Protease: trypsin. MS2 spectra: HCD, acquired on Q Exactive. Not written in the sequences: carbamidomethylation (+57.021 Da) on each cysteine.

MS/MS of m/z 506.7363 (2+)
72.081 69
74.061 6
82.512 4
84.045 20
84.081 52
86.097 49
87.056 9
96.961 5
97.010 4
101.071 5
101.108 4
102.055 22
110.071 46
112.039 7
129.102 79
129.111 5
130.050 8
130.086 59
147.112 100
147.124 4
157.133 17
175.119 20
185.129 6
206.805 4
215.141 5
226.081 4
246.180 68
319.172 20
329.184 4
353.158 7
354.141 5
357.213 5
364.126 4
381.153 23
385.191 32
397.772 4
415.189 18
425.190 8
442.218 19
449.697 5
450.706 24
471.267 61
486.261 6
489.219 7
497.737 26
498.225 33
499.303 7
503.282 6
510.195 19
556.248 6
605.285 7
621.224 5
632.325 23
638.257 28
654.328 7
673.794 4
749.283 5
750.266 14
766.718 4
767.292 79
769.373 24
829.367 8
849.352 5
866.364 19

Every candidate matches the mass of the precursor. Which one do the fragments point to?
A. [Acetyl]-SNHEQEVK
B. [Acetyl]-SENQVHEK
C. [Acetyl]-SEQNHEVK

The answer is [Acetyl]-SNHEQEVK, option A.

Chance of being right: 90%
Peak annotations:
m/z 72.081: imm. V
m/z 84.045: imm. E-H2O
m/z 84.081: imm. K-NH3
m/z 87.056: imm. N
m/z 101.071: imm. Q
m/z 101.108: imm. K
m/z 102.055: a1+
m/z 110.071: imm. H
m/z 129.102: y1-H2O+
m/z 130.050: b1+
m/z 130.086: y1-NH3+
m/z 147.112: y1+
m/z 226.081: b2-H2O+
m/z 246.180: y2+
m/z 353.158: a3+
m/z 357.213: y3-H2O+
m/z 364.126: b3-NH3+
m/z 381.153: b3+
m/z 385.191: y6++
m/z 442.218: y7++
m/z 486.261: y4-NH3+
m/z 497.737: prec-H2O++
m/z 498.225: prec-NH3++
m/z 503.282: y4+
m/z 510.195: b4+
m/z 621.224: b5-NH3+
m/z 632.325: y5+
m/z 638.257: b5+
m/z 749.283: b6-H2O+
m/z 750.266: b6-NH3+
m/z 767.292: b6+
m/z 769.373: y6+
m/z 866.364: b7+